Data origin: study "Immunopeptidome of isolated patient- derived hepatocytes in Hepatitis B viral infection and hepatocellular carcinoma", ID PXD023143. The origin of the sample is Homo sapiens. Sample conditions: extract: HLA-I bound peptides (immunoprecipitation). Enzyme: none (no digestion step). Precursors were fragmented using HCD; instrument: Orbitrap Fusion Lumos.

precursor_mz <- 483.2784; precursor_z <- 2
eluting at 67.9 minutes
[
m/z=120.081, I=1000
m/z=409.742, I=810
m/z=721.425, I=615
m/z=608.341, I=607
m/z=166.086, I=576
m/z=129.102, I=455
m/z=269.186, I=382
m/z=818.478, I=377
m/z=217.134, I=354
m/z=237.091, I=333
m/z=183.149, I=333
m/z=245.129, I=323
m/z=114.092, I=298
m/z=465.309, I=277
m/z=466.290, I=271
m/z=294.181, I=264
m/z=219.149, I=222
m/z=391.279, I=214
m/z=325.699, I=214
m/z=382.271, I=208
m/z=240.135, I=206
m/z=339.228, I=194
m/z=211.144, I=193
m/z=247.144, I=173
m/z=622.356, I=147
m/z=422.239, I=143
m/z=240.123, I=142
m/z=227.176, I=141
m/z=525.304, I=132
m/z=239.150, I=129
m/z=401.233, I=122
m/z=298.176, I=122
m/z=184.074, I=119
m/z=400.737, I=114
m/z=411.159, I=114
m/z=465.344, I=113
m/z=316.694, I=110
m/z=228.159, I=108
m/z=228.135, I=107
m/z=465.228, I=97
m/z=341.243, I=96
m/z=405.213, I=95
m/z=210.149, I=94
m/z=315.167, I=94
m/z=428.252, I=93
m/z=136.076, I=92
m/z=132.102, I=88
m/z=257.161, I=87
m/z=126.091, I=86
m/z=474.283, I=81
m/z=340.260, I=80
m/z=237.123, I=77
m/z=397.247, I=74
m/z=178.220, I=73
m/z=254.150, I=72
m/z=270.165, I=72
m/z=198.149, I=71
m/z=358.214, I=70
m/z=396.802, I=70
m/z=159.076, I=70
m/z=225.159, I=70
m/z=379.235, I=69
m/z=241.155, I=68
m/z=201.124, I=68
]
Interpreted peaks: imm. F 120.081 | y_7^2 409.742 | y_6 721.425 | y_5 608.341 | y_1 166.086 | y_7 818.478 | a_2 217.134 | internal PL-CO 183.149 | b_2 245.129 | y_2 294.181 | internal PL 211.144 | y_3 422.239 | internal PLSVQ 525.304 | y_7-NH3^2 401.233 | internal PLS 298.176 | b_7^2 400.737 | internal VQ 228.135 | y_3-NH3 405.213 | internal SVQ 315.167 | internal LSVQ 428.252 | internal QK 257.161 | internal PLSV 397.247 | b_3 358.214 | internal LS 201.124
Interpretation: FPLSVQKF
Posterior probability: 99%
Could also be: -
Mods: none | Theoretical neutral mass: 964.5382 Da | Error: +4.2 ppm | Intensity explained: 53% | Bonds covered: 6 of 7 | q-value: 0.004 | Protein: Probable ATP-dependent RNA helicase DDX6 (DDX6, P26196) | Taxon: Homo sapiens